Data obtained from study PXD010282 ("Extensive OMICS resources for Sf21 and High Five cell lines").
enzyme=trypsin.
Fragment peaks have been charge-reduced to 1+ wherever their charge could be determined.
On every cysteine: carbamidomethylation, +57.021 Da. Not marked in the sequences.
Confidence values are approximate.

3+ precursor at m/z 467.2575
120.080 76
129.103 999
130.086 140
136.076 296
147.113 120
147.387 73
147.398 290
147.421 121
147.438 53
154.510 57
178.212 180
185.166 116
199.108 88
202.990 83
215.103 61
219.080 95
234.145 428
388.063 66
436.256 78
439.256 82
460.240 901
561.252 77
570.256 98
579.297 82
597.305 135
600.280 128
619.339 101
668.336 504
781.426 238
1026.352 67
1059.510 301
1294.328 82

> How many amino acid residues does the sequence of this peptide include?
Its length is 12 residues.

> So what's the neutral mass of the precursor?
Using (m/z − 1.00728) × 3, the mass is 1398.751 Da.

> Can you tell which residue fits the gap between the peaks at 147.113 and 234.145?
Spacing 87.032 -> serine (S), residue mass 87.032.

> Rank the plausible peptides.
KLVDYLAHPESK (very high, 99%)

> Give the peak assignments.
- y1-H2O, 129.103
- y4, 460.240
- y6, 668.336
- y2, 234.145
- y9, 1059.510
- Imm-Y, 136.076
- y7, 781.426
- y1-NH3, 130.086
- y5, 597.305
- y1, 147.113
- b5, 619.339
- b4-NH3, 439.256
- int. VD, 215.103

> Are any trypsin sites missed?
1 altogether: after K1.

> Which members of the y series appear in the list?
y1, y2, y4, y5, y6, y7 and y9.

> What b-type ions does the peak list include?
b5.